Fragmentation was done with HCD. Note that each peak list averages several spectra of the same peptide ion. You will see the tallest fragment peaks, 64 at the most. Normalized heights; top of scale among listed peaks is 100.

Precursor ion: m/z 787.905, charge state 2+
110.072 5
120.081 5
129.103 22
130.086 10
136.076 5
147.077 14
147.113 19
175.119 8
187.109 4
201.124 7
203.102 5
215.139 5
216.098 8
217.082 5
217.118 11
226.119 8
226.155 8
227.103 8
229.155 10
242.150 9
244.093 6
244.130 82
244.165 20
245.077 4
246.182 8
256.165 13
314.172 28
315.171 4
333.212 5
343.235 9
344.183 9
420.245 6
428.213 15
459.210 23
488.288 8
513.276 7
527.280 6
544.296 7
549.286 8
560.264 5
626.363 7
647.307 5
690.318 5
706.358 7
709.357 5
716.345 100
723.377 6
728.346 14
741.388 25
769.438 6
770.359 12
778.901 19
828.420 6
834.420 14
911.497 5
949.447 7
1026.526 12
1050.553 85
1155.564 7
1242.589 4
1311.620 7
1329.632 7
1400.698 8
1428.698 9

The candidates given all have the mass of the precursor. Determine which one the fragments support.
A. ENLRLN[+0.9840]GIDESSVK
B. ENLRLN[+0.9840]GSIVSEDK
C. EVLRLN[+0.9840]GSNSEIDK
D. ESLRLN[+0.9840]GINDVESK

A - ENLRLN[+0.9840]GIDESSVK.

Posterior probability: 0.99
Peak labels: 147.113 y1 +K, 246.182 y2 +V, 333.212 y3 +S, 420.245 y4 +S, 549.286 y5 +E, 834.420 y8 +GID, 949.447 y9 +N[+0.9840], 723.377 y13^2, 244.093 b2 +EN, 513.276 b4 +LR, 626.363 b5 +L, 741.388 b6 +N[+0.9840], 911.497 b8 +GI, 1026.526 b9 +D, 1155.564 b10 +E, 1242.589 b11 +S, 1329.632 b12 +S, 1428.698 b13 +V, 129.103 y1-H2O, 130.086 y1-NH3, 229.155 y2-NH3, 1311.620 b12-H2O, 216.098 a2, 1400.698 a13, 778.901 prec-H2O^2